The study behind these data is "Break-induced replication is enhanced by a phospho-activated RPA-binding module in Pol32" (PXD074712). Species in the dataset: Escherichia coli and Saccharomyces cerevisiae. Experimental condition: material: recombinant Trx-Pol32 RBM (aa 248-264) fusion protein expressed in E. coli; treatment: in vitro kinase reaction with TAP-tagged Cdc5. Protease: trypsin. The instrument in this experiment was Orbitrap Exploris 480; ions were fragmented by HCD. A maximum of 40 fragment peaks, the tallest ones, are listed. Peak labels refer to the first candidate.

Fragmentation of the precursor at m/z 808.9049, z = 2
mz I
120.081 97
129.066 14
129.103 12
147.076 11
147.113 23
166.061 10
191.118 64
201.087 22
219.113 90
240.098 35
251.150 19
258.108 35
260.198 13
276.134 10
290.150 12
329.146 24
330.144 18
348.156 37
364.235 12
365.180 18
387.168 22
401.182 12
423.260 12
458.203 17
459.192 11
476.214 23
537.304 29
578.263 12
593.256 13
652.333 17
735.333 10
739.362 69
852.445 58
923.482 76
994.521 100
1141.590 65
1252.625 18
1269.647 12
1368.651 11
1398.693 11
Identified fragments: 147.113 y1 +K; 260.198 y2 +L; 423.260 y3 +Y; 537.304 y4 +N; 652.333 y5 +D; 739.362 y6 +S; 852.445 y7 +L; 923.482 y8 +A; 994.521 y9 +A; 1141.590 y10 +F; 1269.647 y11 +Q; 1398.693 y12 +E; 219.113 b2 +FA; 348.156 b3 +E; 476.214 b4 +Q; 129.103 y1-H2O; 1252.625 y11-NH3; 330.144 b3-H2O; 458.203 b4-H2O; 459.192 b4-NH3; 191.118 a2; 201.087 internal AE; 240.098 internal EQ-H2O; 258.108 internal EQ; 276.134 internal QF; 290.150 internal FAA; 329.146 internal AEQ; 120.081 immonium F
Call: FAEQFAALSDNYLK (almost certain, 99%)
Molecular formula: C75H109N17O23
Monoisotopic mass: 1615.7882 Da
Mass error: +4.3 ppm
Explained intensity: 86%
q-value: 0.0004
Source protein: Phosphoenolpyruvate-dependent phosphotransferase system (ptsP, P37177)
Taxon: Escherichia coli
Observed mass: 1615.795 Da
Stretches of unproven order: F1-A2